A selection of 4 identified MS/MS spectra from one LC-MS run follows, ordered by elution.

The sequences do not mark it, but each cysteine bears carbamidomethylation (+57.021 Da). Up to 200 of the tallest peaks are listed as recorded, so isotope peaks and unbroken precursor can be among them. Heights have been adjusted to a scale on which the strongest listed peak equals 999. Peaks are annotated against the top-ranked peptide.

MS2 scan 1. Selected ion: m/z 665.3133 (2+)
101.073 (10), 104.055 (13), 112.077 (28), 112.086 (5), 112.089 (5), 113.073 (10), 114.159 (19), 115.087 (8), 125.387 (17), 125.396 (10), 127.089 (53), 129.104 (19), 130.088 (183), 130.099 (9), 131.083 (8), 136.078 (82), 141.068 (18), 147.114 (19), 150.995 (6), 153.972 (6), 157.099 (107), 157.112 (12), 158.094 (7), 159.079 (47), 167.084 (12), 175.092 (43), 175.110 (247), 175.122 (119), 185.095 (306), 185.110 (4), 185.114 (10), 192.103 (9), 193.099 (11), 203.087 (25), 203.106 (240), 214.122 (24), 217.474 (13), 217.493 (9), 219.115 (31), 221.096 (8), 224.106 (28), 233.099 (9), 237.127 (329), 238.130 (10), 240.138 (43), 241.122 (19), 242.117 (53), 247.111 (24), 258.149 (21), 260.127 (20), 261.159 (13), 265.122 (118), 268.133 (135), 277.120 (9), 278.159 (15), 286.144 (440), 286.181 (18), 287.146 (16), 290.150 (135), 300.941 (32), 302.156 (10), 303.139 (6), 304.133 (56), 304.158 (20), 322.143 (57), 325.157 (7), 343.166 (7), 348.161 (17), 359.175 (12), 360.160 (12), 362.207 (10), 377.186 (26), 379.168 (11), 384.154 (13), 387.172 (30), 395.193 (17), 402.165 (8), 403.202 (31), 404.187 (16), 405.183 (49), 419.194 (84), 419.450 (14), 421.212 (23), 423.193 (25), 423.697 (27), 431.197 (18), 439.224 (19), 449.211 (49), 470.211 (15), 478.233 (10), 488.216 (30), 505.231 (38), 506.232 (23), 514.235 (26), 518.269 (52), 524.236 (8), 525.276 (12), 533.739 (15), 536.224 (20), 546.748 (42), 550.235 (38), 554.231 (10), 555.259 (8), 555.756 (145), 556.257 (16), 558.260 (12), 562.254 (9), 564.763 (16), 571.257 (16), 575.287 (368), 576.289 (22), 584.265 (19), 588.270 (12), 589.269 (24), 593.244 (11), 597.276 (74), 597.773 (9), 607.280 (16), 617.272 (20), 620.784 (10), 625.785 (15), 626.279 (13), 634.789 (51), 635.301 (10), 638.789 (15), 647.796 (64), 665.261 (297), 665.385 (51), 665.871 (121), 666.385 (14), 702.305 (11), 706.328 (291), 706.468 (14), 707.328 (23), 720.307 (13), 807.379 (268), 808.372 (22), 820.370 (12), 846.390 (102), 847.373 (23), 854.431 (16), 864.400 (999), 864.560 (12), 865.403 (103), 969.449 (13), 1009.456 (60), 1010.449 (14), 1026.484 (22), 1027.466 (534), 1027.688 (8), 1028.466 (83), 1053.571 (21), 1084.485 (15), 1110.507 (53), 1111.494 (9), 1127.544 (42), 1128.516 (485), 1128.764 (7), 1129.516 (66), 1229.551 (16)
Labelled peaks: Imm-M 104.055 | y1-H2O 129.104 | y1-NH3 130.088 | Imm-Y 136.078 | y1 147.114 | a2 175.092 | b2 203.087 | y2 261.159 | b3 304.133 | y3 362.207 | y9-NH3 2+ 505.231 | y4 525.276 | y10-H2O 2+ 555.259 | y10-NH3 2+ 555.756 | y10-NH3 2+ M+1 556.257 | y11-H2O 2+ 620.784 | y7 854.431 | y8 969.449 | y9-NH3 1009.456 | y9 1026.484 | y10-NH3 1110.507 | y10 1127.544
Suggested sequence: AMTGDSLEYTNK
Confidence: 90%
Competing matches: none in contention
Protein match: Transcription termination factor Rho (rho, A0A2R7ZVK2)
Likely also present: TTTYGTMGVEDR, charge 2, m/z 665.81; its peaks: y1 175.122 | b2 203.106 | y2 290.150 | y3 419.194 | y5 575.287 | y6 706.328 | y7 807.379 | y8 864.400 | y9 1027.466 | y10 1128.516 | y11 1229.551

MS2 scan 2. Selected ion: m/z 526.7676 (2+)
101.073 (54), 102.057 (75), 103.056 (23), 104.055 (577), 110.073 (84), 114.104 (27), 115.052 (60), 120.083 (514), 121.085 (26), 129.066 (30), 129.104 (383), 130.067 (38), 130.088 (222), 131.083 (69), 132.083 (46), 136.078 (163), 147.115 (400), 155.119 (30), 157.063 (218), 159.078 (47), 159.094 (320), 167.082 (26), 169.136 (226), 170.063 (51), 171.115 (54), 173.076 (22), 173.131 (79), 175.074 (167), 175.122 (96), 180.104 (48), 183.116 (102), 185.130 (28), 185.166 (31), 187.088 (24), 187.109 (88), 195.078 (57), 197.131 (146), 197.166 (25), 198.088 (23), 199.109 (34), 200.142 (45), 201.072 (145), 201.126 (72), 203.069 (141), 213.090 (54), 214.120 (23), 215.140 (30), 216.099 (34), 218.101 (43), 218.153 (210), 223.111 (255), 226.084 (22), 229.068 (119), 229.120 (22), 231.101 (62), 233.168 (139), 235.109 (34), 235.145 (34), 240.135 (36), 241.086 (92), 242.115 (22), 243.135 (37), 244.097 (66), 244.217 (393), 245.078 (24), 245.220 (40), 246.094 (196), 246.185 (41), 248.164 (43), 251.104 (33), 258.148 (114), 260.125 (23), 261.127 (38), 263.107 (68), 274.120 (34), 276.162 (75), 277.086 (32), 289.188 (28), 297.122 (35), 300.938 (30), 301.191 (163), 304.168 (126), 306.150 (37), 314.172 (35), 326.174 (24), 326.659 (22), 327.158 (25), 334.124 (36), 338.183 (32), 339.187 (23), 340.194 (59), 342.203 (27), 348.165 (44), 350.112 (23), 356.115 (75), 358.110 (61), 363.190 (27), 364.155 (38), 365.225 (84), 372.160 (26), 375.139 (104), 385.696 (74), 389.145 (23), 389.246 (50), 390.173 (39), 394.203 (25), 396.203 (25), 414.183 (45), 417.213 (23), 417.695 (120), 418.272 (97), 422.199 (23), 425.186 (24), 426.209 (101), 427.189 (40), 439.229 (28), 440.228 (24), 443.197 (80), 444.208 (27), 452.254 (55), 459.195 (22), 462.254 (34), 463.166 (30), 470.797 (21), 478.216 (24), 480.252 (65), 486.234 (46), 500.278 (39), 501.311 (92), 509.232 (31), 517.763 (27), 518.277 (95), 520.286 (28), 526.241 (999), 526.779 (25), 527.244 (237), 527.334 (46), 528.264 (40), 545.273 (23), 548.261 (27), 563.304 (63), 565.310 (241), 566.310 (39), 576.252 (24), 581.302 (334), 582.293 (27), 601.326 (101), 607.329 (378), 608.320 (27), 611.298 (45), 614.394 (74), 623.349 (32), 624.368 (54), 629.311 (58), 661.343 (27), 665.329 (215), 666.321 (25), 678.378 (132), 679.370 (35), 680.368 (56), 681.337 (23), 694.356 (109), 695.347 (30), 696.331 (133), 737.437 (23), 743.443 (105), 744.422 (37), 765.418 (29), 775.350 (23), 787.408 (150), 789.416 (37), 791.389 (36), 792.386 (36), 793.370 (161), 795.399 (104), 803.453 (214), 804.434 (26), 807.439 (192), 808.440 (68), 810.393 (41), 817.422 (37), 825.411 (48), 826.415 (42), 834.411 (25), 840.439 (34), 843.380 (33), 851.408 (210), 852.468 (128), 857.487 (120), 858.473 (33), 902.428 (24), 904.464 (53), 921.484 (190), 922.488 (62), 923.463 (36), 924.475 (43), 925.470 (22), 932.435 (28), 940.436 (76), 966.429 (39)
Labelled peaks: Imm-E 102.057 | Imm-M 104.055 | y1-H2O 129.104 | y1-NH3 130.088 | y1 147.115 | y2-H2O 200.142 | y2-NH3 201.126 | a2 218.101 | y2 218.153 | b2-NH3 229.068 | b2 246.094 | int IM(ox)S 348.165 | b3-NH3 358.110 | b3 375.139 | int EIM(ox) 390.173 | y4 418.272 | y5-CH4SO 501.311 | parent-H2O 2+ 517.763 | y5 565.310 | y5 M+1 566.310 | y6-CH4SO 614.394 | y7-CH4SO 743.443 | y7 807.439 | y7 M+1 808.440 | y8-CH4SO 857.487 | y8-NH3 904.464 | y8 921.484 | y8 M+1 922.488
Suggested sequence: MNEIM(ox)SLAK
Confidence: 99%
Competing matches: none in contention
Likely also present: EEDVTDFAK, charge 2, m/z 527.25; its peaks: y3 365.225 | y4 480.252 | y5 581.302 | y6 680.368 | y7 795.399

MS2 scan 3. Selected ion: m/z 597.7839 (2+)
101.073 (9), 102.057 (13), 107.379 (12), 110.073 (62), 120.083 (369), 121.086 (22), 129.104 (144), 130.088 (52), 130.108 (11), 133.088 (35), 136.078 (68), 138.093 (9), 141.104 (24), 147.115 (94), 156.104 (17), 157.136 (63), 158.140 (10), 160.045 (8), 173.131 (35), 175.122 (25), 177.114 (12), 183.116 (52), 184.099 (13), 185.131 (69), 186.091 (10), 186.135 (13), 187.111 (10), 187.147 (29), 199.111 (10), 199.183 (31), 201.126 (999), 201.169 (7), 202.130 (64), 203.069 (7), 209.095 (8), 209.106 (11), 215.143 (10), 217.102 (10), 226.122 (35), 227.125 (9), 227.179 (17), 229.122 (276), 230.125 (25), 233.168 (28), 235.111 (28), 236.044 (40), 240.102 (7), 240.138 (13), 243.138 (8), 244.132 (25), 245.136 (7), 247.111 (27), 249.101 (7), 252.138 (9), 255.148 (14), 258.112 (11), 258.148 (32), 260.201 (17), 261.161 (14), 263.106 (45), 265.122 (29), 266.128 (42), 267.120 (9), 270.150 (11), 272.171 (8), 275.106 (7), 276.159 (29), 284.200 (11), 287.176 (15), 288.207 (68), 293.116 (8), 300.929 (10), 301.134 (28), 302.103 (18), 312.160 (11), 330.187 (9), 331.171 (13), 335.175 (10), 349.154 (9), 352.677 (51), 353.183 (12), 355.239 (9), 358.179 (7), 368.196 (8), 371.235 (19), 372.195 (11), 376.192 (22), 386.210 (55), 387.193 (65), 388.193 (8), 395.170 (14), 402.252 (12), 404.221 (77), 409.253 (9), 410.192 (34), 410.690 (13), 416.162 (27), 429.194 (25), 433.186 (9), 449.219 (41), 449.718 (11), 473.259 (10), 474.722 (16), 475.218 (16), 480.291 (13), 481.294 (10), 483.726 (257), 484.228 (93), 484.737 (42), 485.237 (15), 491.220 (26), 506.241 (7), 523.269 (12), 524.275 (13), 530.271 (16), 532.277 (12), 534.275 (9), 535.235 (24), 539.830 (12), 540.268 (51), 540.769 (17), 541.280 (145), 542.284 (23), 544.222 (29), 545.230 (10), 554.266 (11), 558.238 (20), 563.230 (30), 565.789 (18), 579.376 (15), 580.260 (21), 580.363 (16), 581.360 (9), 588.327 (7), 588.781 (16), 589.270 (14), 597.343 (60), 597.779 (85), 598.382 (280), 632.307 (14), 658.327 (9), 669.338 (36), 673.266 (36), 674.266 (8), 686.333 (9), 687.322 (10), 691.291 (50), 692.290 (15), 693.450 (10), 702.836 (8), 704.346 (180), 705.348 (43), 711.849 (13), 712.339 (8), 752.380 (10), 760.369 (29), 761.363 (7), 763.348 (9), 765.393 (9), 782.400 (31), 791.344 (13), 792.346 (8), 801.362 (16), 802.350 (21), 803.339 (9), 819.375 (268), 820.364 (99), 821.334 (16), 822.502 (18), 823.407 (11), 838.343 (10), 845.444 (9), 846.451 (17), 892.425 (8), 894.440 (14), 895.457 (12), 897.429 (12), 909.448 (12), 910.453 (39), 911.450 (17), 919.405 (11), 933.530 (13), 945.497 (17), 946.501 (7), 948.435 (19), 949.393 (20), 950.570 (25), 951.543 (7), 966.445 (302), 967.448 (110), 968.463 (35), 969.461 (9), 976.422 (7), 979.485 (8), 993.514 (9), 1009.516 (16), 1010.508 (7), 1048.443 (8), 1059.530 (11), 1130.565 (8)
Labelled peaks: Imm-Q 101.073 | Imm-E 102.057 | Imm-H 110.073 | Imm-F 120.083 | Imm-F M+1 121.086 | y1-H2O 129.104 | y1-NH3 130.088 | y1-H2O M+1 130.108 | Imm-Y 136.078 | y1 147.115 | a2 201.126 | a2 M+1 202.130 | b2 229.122 | b2 M+1 230.125 | int FD-CO 235.111 | int QE-H2O 240.102 | int QE 258.112 | y2-H2O 258.148 | int FD 263.106 | int HQ 266.128 | y2 276.159 | int YH 301.134 | y5 2+ 352.677 | b3-H2O 358.179 | b3 376.192 | y3-H2O 386.210 | y3-NH3 387.193 | y3-NH3 M+1 388.193 | int HQE 395.170 | y3 404.221 | y6 2+ 410.192 | y6 2+ M+1 410.690 | int DYH 416.162 | int YHQ 429.194 | y7-H2O 2+ 474.722 | y7-NH3 2+ 475.218 | y7 2+ 483.726 | y7 2+ M+1 484.228 | b4 491.220 | y4-H2O 523.269 | y8 2+ 540.268 | y8 2+ M+1 540.769 | y4 541.280 | y4 M+1 542.284 | int DYHQ 544.222 | int DYHQ M+1 545.230 | int YHQE 558.238 | int FDYH 563.230 | parent-H2O 2+ 588.781 | parent-NH3 2+ 589.270 | parent 2+ 597.779 | y5-H2O 686.333 | y5-NH3 687.322 | y5 704.346 | y5 M+1 705.348 | a6 763.348 | b6 791.344 | b6 M+1 792.346 | y6-H2O 801.362 | y6-NH3 802.350 | y6 819.375 | b7 919.405 | y7-H2O 948.435 | y7 966.445 | y7 M+1 967.448 | b8 1048.443
Suggested sequence: DLFDYHQEK
Confidence: 99%
Competing matches: none in contention

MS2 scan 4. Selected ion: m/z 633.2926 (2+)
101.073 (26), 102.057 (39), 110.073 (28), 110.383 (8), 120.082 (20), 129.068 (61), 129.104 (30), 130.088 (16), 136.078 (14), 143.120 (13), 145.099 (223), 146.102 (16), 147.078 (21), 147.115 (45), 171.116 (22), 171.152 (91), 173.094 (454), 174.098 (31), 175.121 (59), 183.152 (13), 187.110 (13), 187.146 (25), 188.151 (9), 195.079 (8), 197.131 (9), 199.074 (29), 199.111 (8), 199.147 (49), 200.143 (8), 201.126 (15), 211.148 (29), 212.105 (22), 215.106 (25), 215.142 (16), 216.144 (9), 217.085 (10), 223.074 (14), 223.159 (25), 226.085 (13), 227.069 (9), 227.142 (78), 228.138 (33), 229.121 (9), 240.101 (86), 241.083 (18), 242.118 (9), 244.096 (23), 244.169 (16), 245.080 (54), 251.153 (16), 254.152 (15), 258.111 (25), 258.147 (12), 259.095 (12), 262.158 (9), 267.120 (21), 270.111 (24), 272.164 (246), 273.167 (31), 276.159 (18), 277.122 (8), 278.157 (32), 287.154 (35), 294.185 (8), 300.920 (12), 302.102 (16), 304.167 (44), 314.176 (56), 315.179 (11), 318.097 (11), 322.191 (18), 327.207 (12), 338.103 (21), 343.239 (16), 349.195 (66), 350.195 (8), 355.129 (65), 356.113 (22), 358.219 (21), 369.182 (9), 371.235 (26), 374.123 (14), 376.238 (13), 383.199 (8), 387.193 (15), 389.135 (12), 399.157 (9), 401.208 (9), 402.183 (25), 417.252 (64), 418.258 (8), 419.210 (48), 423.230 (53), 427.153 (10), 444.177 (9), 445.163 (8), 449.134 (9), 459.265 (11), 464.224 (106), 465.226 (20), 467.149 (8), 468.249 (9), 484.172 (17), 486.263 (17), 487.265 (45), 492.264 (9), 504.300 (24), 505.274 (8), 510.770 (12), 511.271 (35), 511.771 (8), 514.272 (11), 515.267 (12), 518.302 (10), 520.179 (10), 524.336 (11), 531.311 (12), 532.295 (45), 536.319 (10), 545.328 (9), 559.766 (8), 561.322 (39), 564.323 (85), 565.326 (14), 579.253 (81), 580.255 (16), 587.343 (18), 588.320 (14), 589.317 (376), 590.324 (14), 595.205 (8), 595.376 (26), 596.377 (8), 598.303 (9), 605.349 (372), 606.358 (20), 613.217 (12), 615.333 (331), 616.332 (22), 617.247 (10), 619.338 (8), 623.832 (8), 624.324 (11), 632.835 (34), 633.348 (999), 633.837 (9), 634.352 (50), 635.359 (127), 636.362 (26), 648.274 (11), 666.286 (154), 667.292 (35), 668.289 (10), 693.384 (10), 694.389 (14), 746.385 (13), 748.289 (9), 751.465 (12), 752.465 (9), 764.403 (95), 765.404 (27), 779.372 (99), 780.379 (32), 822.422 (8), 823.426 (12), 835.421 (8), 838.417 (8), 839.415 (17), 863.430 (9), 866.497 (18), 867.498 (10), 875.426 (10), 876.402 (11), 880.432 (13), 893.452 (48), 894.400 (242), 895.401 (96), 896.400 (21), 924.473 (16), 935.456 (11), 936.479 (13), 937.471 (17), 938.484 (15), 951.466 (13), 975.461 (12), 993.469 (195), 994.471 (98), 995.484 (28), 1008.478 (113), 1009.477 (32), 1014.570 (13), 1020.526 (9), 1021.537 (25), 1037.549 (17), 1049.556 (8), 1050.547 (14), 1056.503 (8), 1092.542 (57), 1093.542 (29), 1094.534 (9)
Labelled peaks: Imm-Q 101.073 | a1 102.057 | Imm-F 120.082 | y1 175.121 | b2-H2O 240.101 | b2-NH3 241.083 | b2 258.111 | y2 304.167 | b3-H2O 355.129 | b3-NH3 356.113 | y3 417.252 | y3 M+1 418.258 | b4-H2O 484.172 | y9-H2O 2+ 559.766 | y4 564.323 | y4 M+1 565.326 | b5-H2O 613.217 | y5 635.359 | y5 M+1 636.362 | y6-H2O 746.385 | y6 764.403 | y6 M+1 765.404 | y7-H2O 875.426 | y7 893.452 | y8 1008.478 | y8 M+1 1009.477
Suggested sequence: EQDEEAFLER
Confidence: 99%
Competing matches: none in contention

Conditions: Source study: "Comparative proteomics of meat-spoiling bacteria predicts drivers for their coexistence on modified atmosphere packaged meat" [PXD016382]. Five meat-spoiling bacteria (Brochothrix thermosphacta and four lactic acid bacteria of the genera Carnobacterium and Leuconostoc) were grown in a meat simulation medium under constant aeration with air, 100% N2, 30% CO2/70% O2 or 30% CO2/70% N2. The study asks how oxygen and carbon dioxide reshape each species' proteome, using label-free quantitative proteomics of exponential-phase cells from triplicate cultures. Conditions of this sample: material: bacterial cells; medium: meat simulation medium; time: exponential growth phase. Cleaved with trypsin. Note that the data were acquired on Q Exactive HF-X with HCD fragmentation.